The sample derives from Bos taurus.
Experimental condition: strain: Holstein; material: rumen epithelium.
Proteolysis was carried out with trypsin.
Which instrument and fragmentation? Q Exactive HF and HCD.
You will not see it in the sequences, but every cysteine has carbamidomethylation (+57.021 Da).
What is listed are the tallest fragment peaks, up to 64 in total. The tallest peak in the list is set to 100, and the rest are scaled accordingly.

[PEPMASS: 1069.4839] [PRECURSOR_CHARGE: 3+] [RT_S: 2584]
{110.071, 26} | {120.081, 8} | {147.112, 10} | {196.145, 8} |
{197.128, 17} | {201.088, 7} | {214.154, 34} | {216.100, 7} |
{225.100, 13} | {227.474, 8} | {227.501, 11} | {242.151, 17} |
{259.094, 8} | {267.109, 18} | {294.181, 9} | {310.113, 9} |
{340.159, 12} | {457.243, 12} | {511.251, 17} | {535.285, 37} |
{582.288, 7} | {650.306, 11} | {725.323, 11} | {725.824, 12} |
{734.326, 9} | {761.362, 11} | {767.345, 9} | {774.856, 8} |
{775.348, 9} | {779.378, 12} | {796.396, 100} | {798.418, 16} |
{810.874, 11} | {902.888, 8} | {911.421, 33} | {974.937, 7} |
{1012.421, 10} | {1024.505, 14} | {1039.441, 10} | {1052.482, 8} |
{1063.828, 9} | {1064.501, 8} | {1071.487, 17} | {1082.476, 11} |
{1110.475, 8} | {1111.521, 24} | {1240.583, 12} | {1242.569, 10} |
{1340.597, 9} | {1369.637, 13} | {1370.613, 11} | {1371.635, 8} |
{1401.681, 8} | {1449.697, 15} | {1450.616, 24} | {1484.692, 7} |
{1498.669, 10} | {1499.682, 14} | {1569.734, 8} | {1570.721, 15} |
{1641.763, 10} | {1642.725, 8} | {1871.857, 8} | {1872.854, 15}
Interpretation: QLSQAAASNHSAEDGVAAEEESLDPNQYFK
Confidence: 90%
Competing matches: none in contention
Theoretical neutral mass: 3205.4436 Da
Mass error: -4.3 ppm
Intensity explained: 61%
Bond coverage: 13 of 29
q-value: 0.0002
Matched peaks: 147.112 = y_1, 294.181 = y_2, 796.396 = y_6, 911.421 = y_7, 1024.505 = y_8, 1111.521 = y_9, 1240.583 = y_10, 1369.637 = y_11, 1498.669 = y_12, 1569.734 = y_13, 242.151 = b_2, 457.243 = b_4, 734.326 = b_15^2+, 779.378 = y_6-NH3, 511.251 = b_5-NH3, 582.288 = b_6-NH3, 1450.616 = b_15-NH3, 725.323 = b_15-H2O^2+, 725.824 = b_15-NH3^2+, 774.856 = b_16-H2O^2+, 775.348 = b_16-NH3^2+, 810.874 = b_17-NH3^2+, 974.937 = b_20-H2O^2+, 1039.441 = b_21-H2O^2+, 214.154 = a_2, 1063.828 = prec-NH3^3+, 201.088 = int AE, 216.100 = int SQ, 225.100 = int HS, 259.094 = int EE, 340.159 = int PNQ, 110.071 = immonium H, 120.081 = immonium F, 1499.682 = y_12 isotope